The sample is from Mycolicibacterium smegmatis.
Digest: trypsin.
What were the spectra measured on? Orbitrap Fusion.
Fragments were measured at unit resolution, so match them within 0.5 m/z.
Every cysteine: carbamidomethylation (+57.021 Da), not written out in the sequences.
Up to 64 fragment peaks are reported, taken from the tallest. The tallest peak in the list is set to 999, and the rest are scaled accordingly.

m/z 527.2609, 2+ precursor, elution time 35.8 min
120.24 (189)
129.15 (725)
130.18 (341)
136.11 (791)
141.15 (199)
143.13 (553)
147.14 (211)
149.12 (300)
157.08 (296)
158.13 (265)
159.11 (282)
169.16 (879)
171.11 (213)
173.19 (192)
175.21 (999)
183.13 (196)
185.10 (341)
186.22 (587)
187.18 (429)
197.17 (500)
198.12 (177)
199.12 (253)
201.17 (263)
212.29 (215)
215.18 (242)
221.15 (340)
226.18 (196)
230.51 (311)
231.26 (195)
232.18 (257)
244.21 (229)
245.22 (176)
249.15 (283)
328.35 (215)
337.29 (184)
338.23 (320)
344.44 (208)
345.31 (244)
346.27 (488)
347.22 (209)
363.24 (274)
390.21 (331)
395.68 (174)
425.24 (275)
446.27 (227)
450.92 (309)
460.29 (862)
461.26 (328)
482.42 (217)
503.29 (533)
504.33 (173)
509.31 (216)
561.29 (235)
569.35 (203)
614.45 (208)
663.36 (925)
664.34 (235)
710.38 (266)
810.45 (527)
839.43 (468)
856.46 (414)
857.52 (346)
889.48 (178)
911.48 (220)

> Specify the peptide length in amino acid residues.
9 amino acid residues.

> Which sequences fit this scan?
AATFCLSQR (prob. 0.99)

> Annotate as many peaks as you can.
imm(F) = 120.24 | b2 = 143.13 | y1-H2O = 157.08 | y1 = 175.21 | b3-H2O = 226.18 | b3 = 244.21 | a4 = 363.24 | y3 = 390.21 | y4 = 503.29 | y4 isotope = 504.33 | y5 = 663.36 | y6 = 810.45 | y7 = 911.48